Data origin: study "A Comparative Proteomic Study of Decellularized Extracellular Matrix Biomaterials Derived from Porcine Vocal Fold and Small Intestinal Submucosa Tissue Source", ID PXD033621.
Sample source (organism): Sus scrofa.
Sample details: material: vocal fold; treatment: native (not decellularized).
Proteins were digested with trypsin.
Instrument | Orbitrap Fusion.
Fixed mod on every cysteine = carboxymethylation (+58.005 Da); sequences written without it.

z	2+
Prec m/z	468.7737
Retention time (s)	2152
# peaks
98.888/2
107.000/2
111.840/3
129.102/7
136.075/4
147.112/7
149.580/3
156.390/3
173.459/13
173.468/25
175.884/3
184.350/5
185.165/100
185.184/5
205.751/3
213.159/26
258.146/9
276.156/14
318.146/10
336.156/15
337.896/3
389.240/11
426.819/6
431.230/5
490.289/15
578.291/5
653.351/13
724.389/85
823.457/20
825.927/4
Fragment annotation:
147.112 → y1
276.156 → y2
389.240 → y3
490.289 → y4
653.351 → y5
724.389 → y6
823.457 → y7
213.159 → b2
129.102 → y1-H2O
258.146 → y2-H2O
185.165 → a2
318.146 → internal-AYT-H2O
336.156 → internal-AYT
136.075 → imm. Y
Proposed peptide: IVAYTIEK
Assignment confidence: 99%
Close rivals: none found
Modifications: none
Formula: C44H73N9O13
Precursor error: +0.1 ppm
Bonds covered: 7 of 7
Residues whose order the peaks leave open: none